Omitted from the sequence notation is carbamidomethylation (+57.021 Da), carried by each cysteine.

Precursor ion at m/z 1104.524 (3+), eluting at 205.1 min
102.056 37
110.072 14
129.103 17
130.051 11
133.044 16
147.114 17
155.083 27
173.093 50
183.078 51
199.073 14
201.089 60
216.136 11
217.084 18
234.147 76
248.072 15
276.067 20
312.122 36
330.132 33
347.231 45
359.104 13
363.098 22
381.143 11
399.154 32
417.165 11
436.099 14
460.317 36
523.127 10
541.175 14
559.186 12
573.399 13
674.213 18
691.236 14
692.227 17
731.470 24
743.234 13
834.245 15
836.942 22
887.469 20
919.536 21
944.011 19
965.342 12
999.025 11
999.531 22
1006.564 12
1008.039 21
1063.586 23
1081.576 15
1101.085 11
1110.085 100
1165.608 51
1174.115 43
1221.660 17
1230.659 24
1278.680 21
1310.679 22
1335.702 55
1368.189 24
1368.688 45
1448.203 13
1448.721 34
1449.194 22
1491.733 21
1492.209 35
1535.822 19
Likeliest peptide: EAESCDCLQGFQLTHSLGGGTGSGMGTLLLSK
Confidence in the match: tentative
Not ruled out: EAESCDCLQGFQLTHSLGGGTGSGMGTLLISK [tentative]
Annotated peaks, taking the likeliest candidate: [(102.06, "a1+"), (110.07, "H immonium"), (129.10, "y1-H2O+"), (133.04, "C(cam) immonium"), (147.11, "y1+"), (173.09, "a2+"), (183.08, "b2-H2O+"), (199.07, "int(ES-H2O)"), (201.09, "b2+"), (216.14, "y2-H2O+"), (217.08, "int(ES)"), (234.15, "y2+"), (248.07, "int(SC)"), (276.07, "int(CD)"), (312.12, "b3-H2O+"), (330.13, "b3+"), (347.23, "y3+"), (363.10, "int(SCD)"), (399.15, "b4-H2O+"), (417.17, "b4+"), (436.10, "int(CDC)"), (460.32, "y4+"), (559.19, "b5-H2O+"), (573.40, "y5+"), (674.21, "b6-H2O+"), (692.23, "b6+"), (731.47, "y7+"), (834.25, "b7-H2O+"), (836.94, "y18++"), (887.47, "y19++"), (919.54, "y9+"), (944.01, "y20++"), (965.34, "b8+"), (999.53, "y21-NH3++"), (1006.56, "y10+"), (1008.04, "y21++"), (1063.59, "y11+"), (1081.58, "y22++"), (1101.09, "y23-H2O++"), (1110.09, "y23++"), (1165.61, "y24-NH3++"), (1174.12, "y24++"), (1221.66, "y13+"), (1230.66, "y25++"), (1278.68, "y14+"), (1310.68, "y26++"), (1335.70, "y15+"), (1368.19, "y27++"), (1368.69, "y27++ 13C"), (1448.20, "y28++"), (1491.73, "y29++"), (1535.82, "y17+")]

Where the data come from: The sample is from Homo sapiens. Enzymatic digestion was performed using trypsin. Fragmentation = HCD.